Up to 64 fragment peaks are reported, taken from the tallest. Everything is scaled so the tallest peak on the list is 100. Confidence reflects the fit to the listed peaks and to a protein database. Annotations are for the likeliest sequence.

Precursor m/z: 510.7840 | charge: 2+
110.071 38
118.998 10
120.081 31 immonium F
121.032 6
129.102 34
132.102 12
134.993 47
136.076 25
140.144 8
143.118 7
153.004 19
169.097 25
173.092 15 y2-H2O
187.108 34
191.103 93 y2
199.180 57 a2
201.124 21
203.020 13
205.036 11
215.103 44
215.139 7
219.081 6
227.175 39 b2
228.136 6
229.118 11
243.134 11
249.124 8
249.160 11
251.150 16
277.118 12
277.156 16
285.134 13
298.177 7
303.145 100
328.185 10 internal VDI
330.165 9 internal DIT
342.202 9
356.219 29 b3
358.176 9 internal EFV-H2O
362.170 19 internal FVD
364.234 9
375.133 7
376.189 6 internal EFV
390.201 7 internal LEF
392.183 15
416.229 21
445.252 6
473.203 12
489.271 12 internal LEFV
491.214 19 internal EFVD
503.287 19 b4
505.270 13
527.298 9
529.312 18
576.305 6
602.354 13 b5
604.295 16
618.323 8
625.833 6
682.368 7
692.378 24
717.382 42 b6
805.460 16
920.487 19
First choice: LLEFVDITA
Conf.: confident, 99%
Close rivals: -
Modifications: none | Share of listed intensity explained: 35% | Cleavages seen: 6 of 8 | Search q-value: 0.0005 | Protein match: Glutaredoxin-1 (GLRX, P35754) | Protein positions: 42-50 | Organism: Homo sapiens | Neutral mass: 1019.553 Da | Residues the ladder does not order: T8-A9

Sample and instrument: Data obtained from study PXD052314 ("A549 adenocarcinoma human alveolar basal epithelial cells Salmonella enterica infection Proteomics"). Species listed for the study: Escherichia coli and Homo sapiens. The sample: strain: A549; material: cells. The peptides were not produced by a protease digestion step. The instrument was Orbitrap Exploris 480, and the fragmentation method was HCD.